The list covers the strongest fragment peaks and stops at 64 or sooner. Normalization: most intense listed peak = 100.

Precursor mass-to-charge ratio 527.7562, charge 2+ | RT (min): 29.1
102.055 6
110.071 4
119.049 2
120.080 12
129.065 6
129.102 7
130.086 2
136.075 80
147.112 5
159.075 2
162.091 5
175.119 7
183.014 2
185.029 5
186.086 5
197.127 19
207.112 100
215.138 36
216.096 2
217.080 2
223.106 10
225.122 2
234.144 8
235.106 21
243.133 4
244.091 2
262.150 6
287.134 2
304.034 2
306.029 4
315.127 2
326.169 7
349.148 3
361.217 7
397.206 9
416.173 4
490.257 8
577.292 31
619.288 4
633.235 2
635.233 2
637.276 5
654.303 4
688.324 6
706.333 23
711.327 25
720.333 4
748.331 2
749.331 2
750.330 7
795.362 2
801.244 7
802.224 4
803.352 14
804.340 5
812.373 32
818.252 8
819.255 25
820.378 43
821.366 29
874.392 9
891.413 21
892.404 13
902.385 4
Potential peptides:
  EITGQEYSK, 99%
Formula: C45H71N11O18
Mass error: -0.0 ppm
Bond coverage: 6 of 8
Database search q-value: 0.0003
Taxon: Vibrio cholerae
Neutral mass: 1053.498 Da
Residues the ladder does not order: E1-I2, Q5-E6
Fragment matches: 147.112 = y1; 234.144 = y2; 397.206 = y3; 654.303 = y5; 711.327 = y6; 812.373 = y7; 243.133 = b2; 821.366 = b7; 129.102 = y1-18; 130.086 = y1-17; 637.276 = y5-17; 225.122 = b2-18; 326.169 = b3-18; 803.352 = b7-18; 804.340 = b7-17; 102.055 = a1; 215.138 = a2; 287.134 = internal TGQ; 315.127 = internal GQE; 416.173 = internal TGQE; 136.075 = Y immonium

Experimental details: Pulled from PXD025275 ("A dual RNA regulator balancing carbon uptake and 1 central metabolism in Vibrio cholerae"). Organism(s): Vibrio cholerae O1 biovar El Tor str. N16961. Sample details: material: cell lysate immunoprecipitate; genotype: wild type with empty vector control; treatment: anti-FLAG pull-down; medium: LB; time: mid-log phase. The digesting enzyme was trypsin. MS instrument: Q Exactive Plus | fragmentation: HCD.